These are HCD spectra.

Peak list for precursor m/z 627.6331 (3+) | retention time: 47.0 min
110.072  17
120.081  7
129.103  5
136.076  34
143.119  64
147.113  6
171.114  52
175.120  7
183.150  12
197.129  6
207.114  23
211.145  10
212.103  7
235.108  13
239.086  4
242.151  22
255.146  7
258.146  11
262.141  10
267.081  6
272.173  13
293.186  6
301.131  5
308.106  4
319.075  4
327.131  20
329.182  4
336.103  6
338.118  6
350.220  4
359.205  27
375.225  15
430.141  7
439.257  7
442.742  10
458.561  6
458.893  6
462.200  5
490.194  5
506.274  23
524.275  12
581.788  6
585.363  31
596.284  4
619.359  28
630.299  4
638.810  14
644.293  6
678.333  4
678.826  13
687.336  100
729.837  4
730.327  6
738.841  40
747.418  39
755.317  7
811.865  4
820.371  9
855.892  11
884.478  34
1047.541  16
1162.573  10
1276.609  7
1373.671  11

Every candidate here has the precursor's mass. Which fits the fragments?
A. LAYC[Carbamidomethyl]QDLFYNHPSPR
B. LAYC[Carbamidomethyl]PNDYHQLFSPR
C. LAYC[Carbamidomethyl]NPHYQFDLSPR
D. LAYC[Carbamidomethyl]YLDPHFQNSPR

Which one? B, LAYC[Carbamidomethyl]PNDYHQLFSPR. Matches among the b and y ions: 5 for A, 16 for B, 7 for C and 5 for D.

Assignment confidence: very strong, 99%
Assignments: 175.120 y1, 272.173 y2, 359.205 y3, 506.274 y4, 619.359 y5, 747.418 y6, 884.478 y7, 442.742 y7²⁺, 1047.541 y8, 524.275 y8²⁺, 1162.573 y9, 581.788 y9²⁺, 1276.609 y10, 638.810 y10²⁺, 1373.671 y11, 687.336 y11²⁺, 255.146 y2-NH3, 630.299 y10-NH3²⁺, 678.333 y11-H2O²⁺, 678.826 y11-NH3²⁺, 207.114 internal-AY-CO, 212.103 internal-PN, 235.108 internal-AY, 242.151 internal-QL, 301.131 internal-YH, 327.131 internal-PND, 490.194 internal-PNDY, 755.317 internal-PNDYHQ, 110.072 H immonium, 120.081 F immonium, 136.076 Y immonium